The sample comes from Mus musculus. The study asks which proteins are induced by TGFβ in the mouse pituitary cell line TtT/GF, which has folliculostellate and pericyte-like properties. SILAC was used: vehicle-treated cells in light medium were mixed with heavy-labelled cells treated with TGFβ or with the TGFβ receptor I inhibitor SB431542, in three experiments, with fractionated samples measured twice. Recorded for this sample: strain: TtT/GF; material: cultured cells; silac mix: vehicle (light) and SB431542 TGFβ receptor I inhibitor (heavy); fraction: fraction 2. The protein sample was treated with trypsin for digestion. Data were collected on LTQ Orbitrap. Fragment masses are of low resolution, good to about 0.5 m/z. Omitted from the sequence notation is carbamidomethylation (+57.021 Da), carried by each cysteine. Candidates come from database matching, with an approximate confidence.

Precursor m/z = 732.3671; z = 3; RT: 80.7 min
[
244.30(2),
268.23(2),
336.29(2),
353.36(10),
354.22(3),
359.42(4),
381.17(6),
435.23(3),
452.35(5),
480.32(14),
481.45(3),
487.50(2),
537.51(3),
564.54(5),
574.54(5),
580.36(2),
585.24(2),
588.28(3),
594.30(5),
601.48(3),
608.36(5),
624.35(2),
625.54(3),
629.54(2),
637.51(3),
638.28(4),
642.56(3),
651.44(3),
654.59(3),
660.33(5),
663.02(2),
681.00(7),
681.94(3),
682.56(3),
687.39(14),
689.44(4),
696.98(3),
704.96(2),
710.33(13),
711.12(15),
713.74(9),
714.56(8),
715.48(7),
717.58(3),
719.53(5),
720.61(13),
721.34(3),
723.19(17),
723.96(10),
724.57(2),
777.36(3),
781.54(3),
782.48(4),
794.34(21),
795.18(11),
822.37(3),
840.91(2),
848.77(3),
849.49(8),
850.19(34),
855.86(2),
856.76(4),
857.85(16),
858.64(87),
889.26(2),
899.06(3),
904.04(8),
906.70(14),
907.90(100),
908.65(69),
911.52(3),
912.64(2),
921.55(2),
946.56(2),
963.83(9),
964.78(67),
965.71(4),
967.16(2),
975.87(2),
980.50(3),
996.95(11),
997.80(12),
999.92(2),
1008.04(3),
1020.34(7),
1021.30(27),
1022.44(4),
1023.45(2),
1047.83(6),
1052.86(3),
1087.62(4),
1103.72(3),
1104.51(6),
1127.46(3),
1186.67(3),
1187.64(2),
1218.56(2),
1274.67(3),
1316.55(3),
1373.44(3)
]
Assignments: y5 (651.44); y6 (782.48); y7 (911.52); y9 (1127.46); y10 (1274.67); y11²⁺ (687.39); y13²⁺ (794.34); y14²⁺ (858.64); y15²⁺ (907.90); y16²⁺ (964.78); y17²⁺ (1021.30); y18³⁺ (713.74); b3 (268.23); b4 (381.17); b5 (480.32); b6 (608.36); b7 (723.19); b8 (822.37); b9 (921.55); a4 or b7-H2O²⁺ (353.36); b5 13C (481.45)
Rank 1: GPLLVQDVVFTDEMAHFDR[+6.0201] [99%]
Modified residues: a heavy SILAC label on R19 | Formula: C92[13C]6H149N25O30S | Calculated mass: 2194.0824 Da | Bonds covered: 13 of 18 | Residues whose order the peaks leave open: T11-D12, A15-R19